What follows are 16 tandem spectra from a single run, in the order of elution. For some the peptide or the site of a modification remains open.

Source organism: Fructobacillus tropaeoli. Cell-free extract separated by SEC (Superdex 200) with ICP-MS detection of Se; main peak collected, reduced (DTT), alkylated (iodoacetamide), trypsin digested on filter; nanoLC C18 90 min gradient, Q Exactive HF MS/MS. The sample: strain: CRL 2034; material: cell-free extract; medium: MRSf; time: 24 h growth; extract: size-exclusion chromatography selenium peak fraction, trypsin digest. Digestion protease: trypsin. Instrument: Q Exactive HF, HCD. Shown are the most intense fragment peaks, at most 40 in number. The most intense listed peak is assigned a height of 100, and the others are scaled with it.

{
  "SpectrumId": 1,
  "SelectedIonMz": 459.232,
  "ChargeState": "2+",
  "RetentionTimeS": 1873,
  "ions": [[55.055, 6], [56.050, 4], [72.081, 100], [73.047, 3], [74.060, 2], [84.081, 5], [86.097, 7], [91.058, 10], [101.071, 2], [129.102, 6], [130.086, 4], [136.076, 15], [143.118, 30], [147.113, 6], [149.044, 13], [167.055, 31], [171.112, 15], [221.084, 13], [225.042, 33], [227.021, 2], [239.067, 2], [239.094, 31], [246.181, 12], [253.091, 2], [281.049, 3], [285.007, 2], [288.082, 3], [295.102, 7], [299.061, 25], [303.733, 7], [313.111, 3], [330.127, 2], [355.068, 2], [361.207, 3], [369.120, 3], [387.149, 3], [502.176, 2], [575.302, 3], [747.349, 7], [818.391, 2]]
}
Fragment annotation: 147.113 y1 +K, 246.181 y2 +V, 361.207 y3 +D, 575.302 y5 +DV, 747.349 y7 +GD, 818.391 y8 +A, 171.112 b2 +VA, 129.102 y1-H2O, 130.086 y1-NH3, 143.118 a2, 288.082 internal GDD, 330.127 internal DDV, 387.149 internal GDDV, 72.081 imm. V, 84.081 imm. K-NH3
Proposed peptide: VAGDDVDVK (confidence 0.99)
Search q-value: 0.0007
Protein: Trigger factor (tig, A0A3F3GZ32)
Protein's organism: Fructobacillus tropaeoli

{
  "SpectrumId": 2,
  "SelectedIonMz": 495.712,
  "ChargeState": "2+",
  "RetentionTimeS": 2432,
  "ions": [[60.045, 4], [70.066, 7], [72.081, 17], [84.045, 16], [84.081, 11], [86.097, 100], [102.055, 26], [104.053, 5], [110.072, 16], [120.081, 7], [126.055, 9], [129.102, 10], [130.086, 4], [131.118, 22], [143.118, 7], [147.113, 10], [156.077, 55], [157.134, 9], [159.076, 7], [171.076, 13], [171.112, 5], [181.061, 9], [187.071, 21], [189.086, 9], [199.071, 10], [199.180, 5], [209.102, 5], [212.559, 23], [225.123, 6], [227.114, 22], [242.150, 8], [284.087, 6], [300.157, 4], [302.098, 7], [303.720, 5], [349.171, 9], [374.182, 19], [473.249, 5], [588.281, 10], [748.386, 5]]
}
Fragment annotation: 156.077 y1 +H, 227.114 y2 +A, 374.182 y3 +F, 473.249 y4 +V, 588.281 y5 +D, 209.102 y2-H2O, 199.071 b2-H2O, 102.055 a1, 189.086 a2, 284.087 internal GED-H2O, 302.098 internal GED, 60.045 imm. S, 72.081 imm. V, 84.045 imm. E-H2O, 110.072 imm. H, 120.081 imm. F
Proposed peptide: ESGEDVFAH (confidence 0.99)
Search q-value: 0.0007
Protein: Cold shock protein CspA (FTRO_0070450, A0A3F3H4P2)
Protein's organism: Fructobacillus tropaeoli

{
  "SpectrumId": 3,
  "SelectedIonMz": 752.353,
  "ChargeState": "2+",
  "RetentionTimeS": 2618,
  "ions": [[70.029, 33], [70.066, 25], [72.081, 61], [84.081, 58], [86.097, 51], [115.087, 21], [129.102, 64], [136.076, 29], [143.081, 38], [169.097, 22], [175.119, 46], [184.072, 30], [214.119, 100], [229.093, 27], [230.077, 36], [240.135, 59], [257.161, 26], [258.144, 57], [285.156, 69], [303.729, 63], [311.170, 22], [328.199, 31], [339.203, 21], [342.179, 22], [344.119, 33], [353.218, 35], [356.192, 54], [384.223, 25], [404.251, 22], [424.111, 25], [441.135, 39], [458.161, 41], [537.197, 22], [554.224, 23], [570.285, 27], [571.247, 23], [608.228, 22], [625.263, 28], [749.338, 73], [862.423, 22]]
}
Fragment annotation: 175.119 y1 +R, 749.338 y7, 862.423 y8 +I, 230.077 b2 +NN[Deamidated], 344.119 b3 +N, 458.161 b4 +N, 571.247 b5 +L, 441.135 b4-NH3, 554.224 b5-NH3, 342.179 internal NNL, 86.097 imm. L/I
Proposed peptide: NN[Deamidated]NNLAIGESTAER (confidence 0.55); else N[Deamidated]NNNLAIGESTAER (confidence 0.35); else NNN[Deamidated]NLAIGESTAER (confidence 0.05)
Too few site-determining ions to place the modification firmly.
Protein: Cell shape-determining protein MreB (mreB, A0ABM9MQR5)
Protein's organism: Fructobacillus tropaeoli

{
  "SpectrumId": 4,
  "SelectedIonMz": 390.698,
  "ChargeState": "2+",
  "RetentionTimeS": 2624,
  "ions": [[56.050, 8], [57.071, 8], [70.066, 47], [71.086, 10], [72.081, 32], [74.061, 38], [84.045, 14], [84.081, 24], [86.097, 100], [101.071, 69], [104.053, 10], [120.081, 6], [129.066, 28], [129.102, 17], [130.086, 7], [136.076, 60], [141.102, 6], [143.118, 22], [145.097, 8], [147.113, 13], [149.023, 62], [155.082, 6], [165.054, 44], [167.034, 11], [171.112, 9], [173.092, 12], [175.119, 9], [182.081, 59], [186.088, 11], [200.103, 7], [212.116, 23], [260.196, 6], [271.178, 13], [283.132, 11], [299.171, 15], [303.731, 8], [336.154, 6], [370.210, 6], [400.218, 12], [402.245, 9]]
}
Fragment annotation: 182.081 y1 +Y, 283.132 y2 +T, 129.066 b2 +GA, 186.088 b3 +G, 299.171 b4 +I, 336.154 y3-H2O, 101.071 a2, 271.178 a4, 143.118 internal GI-CO, 145.097 internal AT-CO, 155.082 internal AT-H2O, 171.112 internal GI, 173.092 internal AT, 200.103 internal QA, 370.210 internal AGIQ, 74.061 imm. T, 84.045 imm. Q-NH3, 86.097 imm. L/I, 136.076 imm. Y
Proposed peptide: GAGIQATY (confidence 0.98)
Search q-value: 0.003
Protein: Large ribosomal subunit protein bL19 (rplS, A0A3F3GX72)
Protein's organism: Fructobacillus tropaeoli

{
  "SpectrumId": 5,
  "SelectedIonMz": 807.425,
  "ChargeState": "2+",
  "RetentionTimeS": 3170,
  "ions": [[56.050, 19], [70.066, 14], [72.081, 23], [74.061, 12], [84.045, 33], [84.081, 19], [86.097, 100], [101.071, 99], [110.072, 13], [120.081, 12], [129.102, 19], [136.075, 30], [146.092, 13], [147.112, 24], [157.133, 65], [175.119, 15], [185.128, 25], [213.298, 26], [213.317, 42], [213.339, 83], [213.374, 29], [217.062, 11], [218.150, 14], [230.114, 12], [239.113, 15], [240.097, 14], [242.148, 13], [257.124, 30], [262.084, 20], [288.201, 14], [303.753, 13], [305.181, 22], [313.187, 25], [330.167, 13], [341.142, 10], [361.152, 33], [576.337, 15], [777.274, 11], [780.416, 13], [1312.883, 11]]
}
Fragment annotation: 147.112 y1 +K, 218.150 y2 +A, 305.181 y3 +S, 576.337 y6 +ASL, 780.416 y8 +GF, 185.128 b2 +AI, 313.187 b3 +Q, 129.102 y1-H2O, 157.133 a2, 74.061 imm. T, 84.045 imm. Q-NH3, 84.081 imm. K-NH3, 86.097 imm. L/I, 101.071 imm. Q, 120.081 imm. F, 136.075 imm. Y
Proposed peptide: AIQQTYQGFASLSAK selected as M+1 (confidence 0.99)
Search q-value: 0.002
Protein: Rqc2 homolog RqcH (rqcH, A0ABN9YR85)
Protein's organism: Fructobacillus tropaeoli

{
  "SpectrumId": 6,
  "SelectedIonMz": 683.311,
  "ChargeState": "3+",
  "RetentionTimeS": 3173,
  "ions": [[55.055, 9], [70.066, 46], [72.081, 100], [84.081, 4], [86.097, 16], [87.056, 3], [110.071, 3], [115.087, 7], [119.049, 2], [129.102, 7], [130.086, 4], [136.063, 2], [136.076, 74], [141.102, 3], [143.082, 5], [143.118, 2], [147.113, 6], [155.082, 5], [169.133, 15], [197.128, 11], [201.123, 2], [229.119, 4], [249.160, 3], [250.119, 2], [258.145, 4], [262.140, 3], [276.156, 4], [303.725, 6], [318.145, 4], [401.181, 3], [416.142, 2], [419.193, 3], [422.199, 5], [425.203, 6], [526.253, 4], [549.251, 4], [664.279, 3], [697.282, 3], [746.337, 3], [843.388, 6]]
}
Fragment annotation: 147.113 y1 +K, 262.140 y2 +D, 425.203 y3 +Y, 526.253 y4 +T, 746.337 y6 +GY, 843.388 y7 +P, 422.199 y7++, 143.082 b2 +AA, 129.102 y1-H2O, 130.086 y1-NH3, 115.087 a2, 155.082 internal PG, 201.123 internal LS, 229.119 internal DL, 318.145 internal PGY, 416.142 internal N[Deamidated]GQD, 419.193 internal PGYT, 697.282 internal PGYTYD, 70.066 imm. P, 72.081 imm. V, 84.081 imm. K-NH3, 86.097 imm. L/I, 87.056 imm. N, 136.076 imm. Y
Proposed peptide: AAN[Deamidated]GQDLSNYVAPGYTYDK (confidence 0.60); else AANGQDLSN[Deamidated]YVAPGYTYDK (confidence 0.10)
Too few site-determining ions to place the modification firmly.

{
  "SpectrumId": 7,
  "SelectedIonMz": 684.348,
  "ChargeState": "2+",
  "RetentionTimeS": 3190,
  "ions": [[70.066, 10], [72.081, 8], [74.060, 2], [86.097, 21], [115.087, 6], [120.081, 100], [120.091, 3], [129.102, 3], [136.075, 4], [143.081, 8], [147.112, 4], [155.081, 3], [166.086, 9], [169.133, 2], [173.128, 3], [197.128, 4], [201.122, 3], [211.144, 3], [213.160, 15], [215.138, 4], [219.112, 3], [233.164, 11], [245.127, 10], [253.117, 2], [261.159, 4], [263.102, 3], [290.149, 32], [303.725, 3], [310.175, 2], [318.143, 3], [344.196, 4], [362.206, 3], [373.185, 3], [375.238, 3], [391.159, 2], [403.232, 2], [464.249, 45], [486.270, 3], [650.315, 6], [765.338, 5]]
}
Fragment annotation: 147.112 y1 +K, 310.175 y2 +Y, 464.249 y4 +PG, 650.315 y6 +GQ[Deamidated], 765.338 y7 +D, 143.081 b2 +AA, 290.149 b3 +F, 403.232 b4 +L, 129.102 y1-H2O, 486.270 b5-H2O, 115.087 a2, 375.238 a4, 155.081 internal PG, 173.128 internal TV-CO, 197.128 internal LT-H2O, 201.122 internal TV, 215.138 internal LT, 219.112 internal AF, 233.164 internal FL-CO, 261.159 internal FL, 318.143 internal PGY, 344.196 internal FLT-H2O, 362.206 internal FLT, 70.066 imm. P, 72.081 imm. V, 74.060 imm. T, 86.097 imm. L/I, 120.081 imm. F, 136.075 imm. Y
Proposed peptide: AAFLTVDGQ[Deamidated]PGYK (confidence 0.90)
Protein: D-alanine--D-alanyl carrier protein ligase (dltA, A0ABN9YRP7)
Protein's organism: Fructobacillus tropaeoli

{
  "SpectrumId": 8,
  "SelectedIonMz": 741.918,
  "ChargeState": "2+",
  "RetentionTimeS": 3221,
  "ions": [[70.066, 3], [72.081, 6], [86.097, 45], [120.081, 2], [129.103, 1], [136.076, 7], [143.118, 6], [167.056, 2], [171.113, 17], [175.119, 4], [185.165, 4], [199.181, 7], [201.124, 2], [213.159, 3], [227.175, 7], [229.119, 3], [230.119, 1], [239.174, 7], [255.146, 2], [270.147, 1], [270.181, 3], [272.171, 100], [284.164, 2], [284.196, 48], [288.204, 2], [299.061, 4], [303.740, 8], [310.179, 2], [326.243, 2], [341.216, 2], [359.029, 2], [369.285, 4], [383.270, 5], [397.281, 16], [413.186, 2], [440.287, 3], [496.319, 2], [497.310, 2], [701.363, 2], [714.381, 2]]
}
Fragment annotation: 175.119 y1 +R, 272.171 y2 +P, 701.363 y7, 171.113 b2 +AV, 284.196 b3 +I, 397.281 b4 +I, 255.146 y2-NH3, 143.118 a2, 369.285 a4, 185.165 internal VI-CO, 199.181 internal II-CO, 201.124 internal SI, 213.159 internal VI, 227.175 internal II, 270.181 internal IVG, 326.243 internal VII, 70.066 imm. P, 72.081 imm. V, 86.097 imm. L/I
Proposed peptide: AVIIVGGATGSIGDPR (confidence 0.45)

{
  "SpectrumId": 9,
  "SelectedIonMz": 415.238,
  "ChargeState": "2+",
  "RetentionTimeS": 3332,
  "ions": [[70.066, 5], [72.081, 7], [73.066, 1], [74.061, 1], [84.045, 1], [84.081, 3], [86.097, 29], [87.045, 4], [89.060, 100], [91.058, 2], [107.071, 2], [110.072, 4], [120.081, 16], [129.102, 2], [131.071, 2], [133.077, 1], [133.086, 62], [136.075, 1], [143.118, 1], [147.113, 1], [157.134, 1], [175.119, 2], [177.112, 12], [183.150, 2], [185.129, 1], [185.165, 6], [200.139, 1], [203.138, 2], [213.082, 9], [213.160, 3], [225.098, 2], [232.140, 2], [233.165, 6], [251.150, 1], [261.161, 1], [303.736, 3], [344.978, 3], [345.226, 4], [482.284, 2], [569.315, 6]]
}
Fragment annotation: 175.119 y1 +R, 232.140 y2 +G, 345.226 y3 +L, 482.284 y4 +H, 569.315 y5 +S, 261.161 b2 +LF, 233.165 a2, 86.097 imm. L/I, 110.072 imm. H, 120.081 imm. F
Proposed peptide: LFSHLGR (confidence 0.75)

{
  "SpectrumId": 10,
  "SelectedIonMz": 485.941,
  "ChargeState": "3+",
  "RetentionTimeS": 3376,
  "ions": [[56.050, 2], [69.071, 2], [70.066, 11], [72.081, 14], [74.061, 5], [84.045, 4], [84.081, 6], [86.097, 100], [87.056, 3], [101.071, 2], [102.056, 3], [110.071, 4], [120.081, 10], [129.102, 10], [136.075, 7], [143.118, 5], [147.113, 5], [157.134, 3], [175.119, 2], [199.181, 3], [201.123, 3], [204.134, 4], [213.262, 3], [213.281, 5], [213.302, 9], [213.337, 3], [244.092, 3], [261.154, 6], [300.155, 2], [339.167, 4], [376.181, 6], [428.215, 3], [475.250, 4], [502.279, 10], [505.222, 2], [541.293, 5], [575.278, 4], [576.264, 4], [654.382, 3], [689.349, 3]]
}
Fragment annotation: 147.113 y1 +K, 74.061 y1++, 204.134 y2 +G, 261.154 y3 +G, 376.181 y4 +N[Deamidated], 505.222 y5 +E, 576.264 y6 +A, 689.349 y7 +L, 541.293 b6, 654.382 b7 +I, 129.102 y1-H2O, 428.215 internal PASTA, 70.066 imm. P, 84.045 imm. E-H2O, 84.081 imm. K-NH3, 86.097 imm. L/I, 102.056 imm. E
Proposed peptide: IPASTAILLAEN[Deamidated]GGK (confidence 0.99)
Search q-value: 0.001

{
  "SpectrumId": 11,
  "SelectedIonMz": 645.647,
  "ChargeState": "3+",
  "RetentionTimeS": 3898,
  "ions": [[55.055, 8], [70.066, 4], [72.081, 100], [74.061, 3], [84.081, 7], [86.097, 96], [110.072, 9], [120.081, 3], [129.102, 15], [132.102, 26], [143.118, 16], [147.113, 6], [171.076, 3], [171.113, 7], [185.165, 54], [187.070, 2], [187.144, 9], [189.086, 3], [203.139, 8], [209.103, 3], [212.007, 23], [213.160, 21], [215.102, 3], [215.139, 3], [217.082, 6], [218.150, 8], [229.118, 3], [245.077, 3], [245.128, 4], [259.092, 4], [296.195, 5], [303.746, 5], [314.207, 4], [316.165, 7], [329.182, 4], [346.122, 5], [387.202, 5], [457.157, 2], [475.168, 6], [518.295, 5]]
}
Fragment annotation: 132.102 y1 +L, 203.139 y2 +A, 518.295 y5 +PFA, 217.082 b2 +TD, 346.122 b3 +E, 475.168 b4 +E, 457.157 b4-H2O, 74.061 a1, 189.086 a2, 143.118 internal VA-CO, 171.113 internal VA, 185.165 internal LV-CO, 187.070 internal AD, 213.160 internal LV, 215.102 internal VD, 229.118 internal EV, 245.077 internal DE, 245.128 internal PF, 259.092 internal EE, 316.165 internal PFA, 387.202 internal PFAA, 70.066 imm. P, 72.081 imm. V, 84.081 imm. K-NH3, 86.097 imm. L/I, 120.081 imm. F
Proposed peptide: TDEEVDLVADDSKPFAAL (confidence 0.75)

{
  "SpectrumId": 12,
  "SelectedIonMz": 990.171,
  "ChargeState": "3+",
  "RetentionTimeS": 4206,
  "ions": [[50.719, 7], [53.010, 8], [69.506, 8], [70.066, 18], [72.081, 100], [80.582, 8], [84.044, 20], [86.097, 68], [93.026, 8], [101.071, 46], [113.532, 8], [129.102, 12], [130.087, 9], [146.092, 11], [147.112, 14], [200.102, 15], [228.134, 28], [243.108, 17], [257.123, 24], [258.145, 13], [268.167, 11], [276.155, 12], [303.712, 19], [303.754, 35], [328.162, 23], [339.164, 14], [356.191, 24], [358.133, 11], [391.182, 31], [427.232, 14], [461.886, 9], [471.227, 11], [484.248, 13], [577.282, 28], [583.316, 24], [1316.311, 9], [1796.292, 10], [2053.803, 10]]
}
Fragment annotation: 147.112 y1 +K, 276.155 y2 +E, 391.182 y3 +D, 577.282 y5 +SV, 228.134 b2 +LN, 356.191 b3 +Q, 484.248 b4 +Q, 583.316 b5 +V, 129.102 y1-H2O, 130.087 y1-NH3, 258.145 y2-H2O, 339.164 b3-NH3, 200.102 internal AQ, 243.108 internal NQ, 257.123 internal QQ, 328.162 internal AQQ, 358.133 internal NQD, 427.232 internal VAQQ, 70.066 imm. P, 72.081 imm. V, 84.044 imm. E-H2O, 86.097 imm. L/I, 101.071 imm. Q
Proposed peptide: LNQQVDEVAQQVVSAINQDPTLSVDEK selected as M+1 (confidence 0.90)
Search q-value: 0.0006

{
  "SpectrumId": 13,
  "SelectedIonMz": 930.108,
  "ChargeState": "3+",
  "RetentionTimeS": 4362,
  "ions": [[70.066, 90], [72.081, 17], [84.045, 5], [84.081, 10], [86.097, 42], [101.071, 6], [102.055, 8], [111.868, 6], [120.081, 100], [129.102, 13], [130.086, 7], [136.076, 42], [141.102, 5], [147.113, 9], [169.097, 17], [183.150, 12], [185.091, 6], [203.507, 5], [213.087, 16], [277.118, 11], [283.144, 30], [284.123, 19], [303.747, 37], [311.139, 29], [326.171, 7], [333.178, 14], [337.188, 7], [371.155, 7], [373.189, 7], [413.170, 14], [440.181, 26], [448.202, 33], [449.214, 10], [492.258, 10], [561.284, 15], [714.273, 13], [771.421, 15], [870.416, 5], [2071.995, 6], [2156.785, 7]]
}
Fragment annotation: 147.113 y1 +K, 333.178 y3 +GE, 448.202 y4 +N[Deamidated], 561.284 y5 +I, 771.421 y7 +PI, 311.139 b2 +YF, 440.181 b3 +E, 129.102 y1-H2O, 130.086 y1-NH3, 283.144 a2, 141.102 internal PA-CO, 169.097 internal PA, 185.091 internal SP, 213.087 internal PD, 277.118 internal FE, 284.123 internal PDA, 326.171 internal VEP, 337.188 internal PAPA, 371.155 internal SPDA, 373.189 internal PAFG, 70.066 imm. P, 72.081 imm. V, 84.045 imm. E-H2O, 84.081 imm. K-NH3, 86.097 imm. L/I, 102.055 imm. E, 120.081 imm. F, 136.076 imm. Y
Proposed peptide: YFEVEPAPAFGFSPDAEYPIIN[Deamidated]GEK (confidence 0.90)
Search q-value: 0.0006
Protein: Acetylornithine deacetylase/Succinyl-diaminopimelate desuccinylase or related deacylase (ArgE) (FTRO_0013150, A0A3F3H6M6)
Protein's organism: Fructobacillus tropaeoli

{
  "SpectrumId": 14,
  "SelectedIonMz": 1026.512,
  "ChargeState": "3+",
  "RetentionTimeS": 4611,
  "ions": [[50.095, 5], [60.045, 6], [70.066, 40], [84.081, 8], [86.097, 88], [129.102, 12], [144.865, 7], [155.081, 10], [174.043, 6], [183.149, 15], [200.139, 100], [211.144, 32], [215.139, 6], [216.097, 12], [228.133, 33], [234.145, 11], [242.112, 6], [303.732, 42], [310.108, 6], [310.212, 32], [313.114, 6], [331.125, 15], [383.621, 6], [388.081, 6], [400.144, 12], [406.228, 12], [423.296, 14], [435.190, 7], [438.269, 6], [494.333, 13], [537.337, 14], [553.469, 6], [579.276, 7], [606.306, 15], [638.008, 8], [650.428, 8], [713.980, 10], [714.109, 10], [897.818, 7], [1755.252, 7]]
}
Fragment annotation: 234.145 y2 +SK, 406.228 y4 +AT, 606.306 y6 +AE, 579.276 y11++, 228.133 b2 +NI, 438.269 b4 +PI, 537.337 b5 +V, 129.102 y1-H2O, 200.139 a2, 155.081 internal PG, 183.149 internal IP-CO, 211.144 internal IP, 216.097 internal SQ, 242.112 internal PGS, 310.212 internal PIV, 313.114 internal SQD-H2O, 331.125 internal SQD, 423.296 internal IPIV, 494.333 internal PIVLA, 60.045 imm. S, 70.066 imm. P, 84.081 imm. K-NH3, 86.097 imm. L/I
Proposed peptide: NIPIVLAM[Oxidation]YDTASQDSLAPGSFYAEATSK selected as M+1 (confidence 0.85)
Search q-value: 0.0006

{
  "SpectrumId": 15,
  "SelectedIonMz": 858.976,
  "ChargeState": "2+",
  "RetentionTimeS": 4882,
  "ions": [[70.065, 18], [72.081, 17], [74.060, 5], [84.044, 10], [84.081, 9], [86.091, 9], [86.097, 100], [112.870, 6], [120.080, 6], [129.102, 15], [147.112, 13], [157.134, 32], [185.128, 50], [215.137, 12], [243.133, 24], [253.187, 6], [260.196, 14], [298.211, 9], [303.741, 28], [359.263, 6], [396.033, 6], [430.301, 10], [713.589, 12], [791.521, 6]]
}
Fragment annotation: 147.112 y1 +K, 260.196 y2 +L, 359.263 y3 +V, 430.301 y4 +A, 185.128 b2 +AI, 298.211 b3 +L, 129.102 y1-H2O, 157.134 a2, 215.137 internal LE-CO, 243.133 internal LE, 72.081 imm. V, 84.044 imm. E-H2O, 84.081 imm. K-NH3, 86.097 imm. L/I, 120.080 imm. F
Proposed peptide: AILEEDLENFIAVLK (confidence 0.90)
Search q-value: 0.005

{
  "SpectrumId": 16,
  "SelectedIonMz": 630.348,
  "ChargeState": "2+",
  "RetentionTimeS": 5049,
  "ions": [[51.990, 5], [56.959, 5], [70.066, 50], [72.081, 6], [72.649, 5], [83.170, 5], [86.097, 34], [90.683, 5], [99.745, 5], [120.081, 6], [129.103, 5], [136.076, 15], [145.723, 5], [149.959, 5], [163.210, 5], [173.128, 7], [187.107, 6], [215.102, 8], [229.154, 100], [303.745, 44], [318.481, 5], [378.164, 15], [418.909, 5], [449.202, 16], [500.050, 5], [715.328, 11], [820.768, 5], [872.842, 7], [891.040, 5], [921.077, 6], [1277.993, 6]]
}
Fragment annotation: 229.154 y2 +PL, 215.102 b2 +DV, 378.164 b3 +Y, 449.202 b4 +A, 187.107 a2, 70.066 imm. P, 72.081 imm. V, 86.097 imm. L/I, 136.076 imm. Y
Proposed peptide: DVYAIGDAILPL (confidence 0.65)